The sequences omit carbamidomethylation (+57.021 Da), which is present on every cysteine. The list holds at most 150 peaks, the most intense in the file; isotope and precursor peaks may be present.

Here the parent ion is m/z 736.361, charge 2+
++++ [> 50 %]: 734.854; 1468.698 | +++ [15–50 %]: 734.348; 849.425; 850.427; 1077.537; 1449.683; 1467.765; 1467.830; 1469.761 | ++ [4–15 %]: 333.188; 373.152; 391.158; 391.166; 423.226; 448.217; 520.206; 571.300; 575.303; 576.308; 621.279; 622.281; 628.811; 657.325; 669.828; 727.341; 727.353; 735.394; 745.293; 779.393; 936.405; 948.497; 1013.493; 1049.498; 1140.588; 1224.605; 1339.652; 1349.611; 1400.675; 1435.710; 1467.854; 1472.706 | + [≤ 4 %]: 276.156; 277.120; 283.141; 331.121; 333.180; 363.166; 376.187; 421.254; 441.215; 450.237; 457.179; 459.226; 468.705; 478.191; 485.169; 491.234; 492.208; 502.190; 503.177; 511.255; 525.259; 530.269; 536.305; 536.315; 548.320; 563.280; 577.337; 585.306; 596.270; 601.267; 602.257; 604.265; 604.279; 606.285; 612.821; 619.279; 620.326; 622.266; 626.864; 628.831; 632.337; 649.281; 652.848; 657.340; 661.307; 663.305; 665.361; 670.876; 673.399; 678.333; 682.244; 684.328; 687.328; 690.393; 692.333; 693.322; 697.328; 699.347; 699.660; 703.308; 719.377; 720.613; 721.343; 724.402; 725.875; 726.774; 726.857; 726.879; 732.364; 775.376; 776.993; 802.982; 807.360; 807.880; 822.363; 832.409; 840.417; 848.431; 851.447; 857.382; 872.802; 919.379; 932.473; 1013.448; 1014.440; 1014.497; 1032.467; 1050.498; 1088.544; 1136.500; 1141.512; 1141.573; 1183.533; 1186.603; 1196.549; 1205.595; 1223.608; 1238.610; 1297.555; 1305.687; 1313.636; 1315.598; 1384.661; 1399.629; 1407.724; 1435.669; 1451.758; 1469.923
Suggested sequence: ASGDKYANEIFEK, secure, 99%
Calculated monoisotopic mass: 1470.6991 Da | Intensity explained: 16% | Backbone bonds with an ion: 11 of 12 | Neutral mass: 1470.707 Da
Fragment assignments:
y2+ 276.156
b4+ 331.121
y3+ 423.226
b5-H2O+ 441.215
b5+ 459.226
b9++ 468.705
b10++ 525.259
y4+ 536.305
y9++ 571.300
b6-H2O+ 604.279
y10++ 628.811
y11++ 657.325
b12++ 663.305
y5+ 665.361
y12-NH3++ 692.333
b7+ 693.322
precursor-H2O++ 727.353
y6+ 779.393
b8+ 807.360
y7-H2O+ 832.409
b9-NH3+ 919.379
b9+ 936.405
y8+ 1013.493
y8+ 13C 1014.497
b10-NH3+ 1032.467
b10+ 1049.498
b10+ 13C 1050.498
y9+ 1141.573
b11+ 1196.549
y10-H2O+ 1238.610
y11+ 1313.636
y12+ 1400.675

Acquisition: Sample origin: Chryseobacterium nematophagum. Overnight culture supernatants were filtered and proteins precipitated with TCA, then digested with trypsin by FASP. Peptides were run by nanoLC on a C18 Aurora column coupled to a timsTOF HT in DDA-PASEF mode. The sample: material: culture supernatant (secreted proteins); time: overnight culture; extract: TCA precipitation. Digestion enzyme: trypsin. Source instrument: timsTOF HT.